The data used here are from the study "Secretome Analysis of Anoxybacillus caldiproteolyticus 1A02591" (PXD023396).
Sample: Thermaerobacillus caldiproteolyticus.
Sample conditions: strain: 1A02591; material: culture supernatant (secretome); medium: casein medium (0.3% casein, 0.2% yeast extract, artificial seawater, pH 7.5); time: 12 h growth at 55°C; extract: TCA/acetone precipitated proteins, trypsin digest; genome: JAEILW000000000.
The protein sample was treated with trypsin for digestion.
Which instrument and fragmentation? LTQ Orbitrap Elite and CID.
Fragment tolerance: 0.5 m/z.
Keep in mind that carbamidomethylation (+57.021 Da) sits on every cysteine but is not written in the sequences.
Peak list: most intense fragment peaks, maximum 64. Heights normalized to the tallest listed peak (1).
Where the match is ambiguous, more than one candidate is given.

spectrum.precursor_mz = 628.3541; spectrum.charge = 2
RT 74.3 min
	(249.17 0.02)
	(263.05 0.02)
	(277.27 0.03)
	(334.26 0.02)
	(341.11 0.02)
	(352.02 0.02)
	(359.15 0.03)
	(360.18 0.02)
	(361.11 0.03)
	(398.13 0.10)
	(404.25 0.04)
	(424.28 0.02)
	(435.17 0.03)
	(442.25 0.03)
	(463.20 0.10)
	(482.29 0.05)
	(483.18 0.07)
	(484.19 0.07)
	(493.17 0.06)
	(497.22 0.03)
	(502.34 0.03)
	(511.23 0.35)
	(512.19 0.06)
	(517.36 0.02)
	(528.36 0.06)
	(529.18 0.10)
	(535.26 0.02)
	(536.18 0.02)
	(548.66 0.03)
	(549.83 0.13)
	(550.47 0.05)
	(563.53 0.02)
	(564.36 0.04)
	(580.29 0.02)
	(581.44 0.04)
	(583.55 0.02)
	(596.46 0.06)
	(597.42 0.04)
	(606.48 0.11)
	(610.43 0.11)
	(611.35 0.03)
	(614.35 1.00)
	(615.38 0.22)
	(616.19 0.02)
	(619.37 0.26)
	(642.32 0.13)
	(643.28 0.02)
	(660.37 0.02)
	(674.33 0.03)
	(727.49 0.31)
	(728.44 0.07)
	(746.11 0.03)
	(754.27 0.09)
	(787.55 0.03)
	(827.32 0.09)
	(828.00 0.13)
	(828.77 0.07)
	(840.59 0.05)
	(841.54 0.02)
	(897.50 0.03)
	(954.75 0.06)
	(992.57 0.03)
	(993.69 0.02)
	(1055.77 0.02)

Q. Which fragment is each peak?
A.
ion	m/z
y3 +QTR	404.25
y4 +I	517.36
y5 +P	614.35
y6 +L	727.49
y7 +L	840.59
y8 +G	897.50
b4	359.15
b6 +GL	529.18
b7 +L	642.32
b4-H2O	341.11
b5-H2O	398.13
b6-H2O	511.23
parent-H2O++	619.37
b6-H2O M+1	512.19
y5 M+1	615.38
b7 M+1	643.28
y6 M+1	728.44
y7 M+1	841.54

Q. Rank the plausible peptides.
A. EATGGLLPIQTR, almost certain

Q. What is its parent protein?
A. ABC transporter periplasmic binding protein yphF (HNR31_001794, A0A7W0C013), residues 50 to 61.